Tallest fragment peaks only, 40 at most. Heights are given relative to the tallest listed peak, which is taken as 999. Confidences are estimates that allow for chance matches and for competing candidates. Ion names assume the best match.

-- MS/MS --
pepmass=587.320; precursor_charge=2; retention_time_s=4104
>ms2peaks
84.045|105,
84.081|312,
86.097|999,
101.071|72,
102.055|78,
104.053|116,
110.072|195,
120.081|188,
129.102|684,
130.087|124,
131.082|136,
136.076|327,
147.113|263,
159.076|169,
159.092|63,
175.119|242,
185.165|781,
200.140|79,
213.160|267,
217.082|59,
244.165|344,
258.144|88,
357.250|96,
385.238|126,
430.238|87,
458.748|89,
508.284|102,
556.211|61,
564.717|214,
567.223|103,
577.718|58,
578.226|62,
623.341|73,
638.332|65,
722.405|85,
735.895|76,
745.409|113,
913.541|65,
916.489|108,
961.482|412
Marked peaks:
147.113	y1+
623.341	y5+
722.405	y6+
430.238	y7++
916.489	y8+
458.748	y8++
508.284	y9++
159.076	b2+
258.144	b3+
129.102	y1-H2O+
130.087	y1-NH3+
131.082	a2+
84.045	immonium E-H2O
84.081	immonium K-NH3
86.097	immonium L/I
102.055	immonium E
110.072	immonium H
120.081	immonium F
Proposed sequence: SAVGHVFSLEK
Confidence: probable, 90%
PTMs: none
Calculated monoisotopic mass: 1172.6190 Da
Intensity explained: 51%
Cleavages seen: 6 of 10
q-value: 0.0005
Precursor neutral mass: 1172.625 Da
Order not fixed by the main ion series: S1-A2, F7-E10

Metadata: Species in the dataset: Homo sapiens and Mus musculus. enzyme=trypsin. Instrument of acquisition: Q Exactive.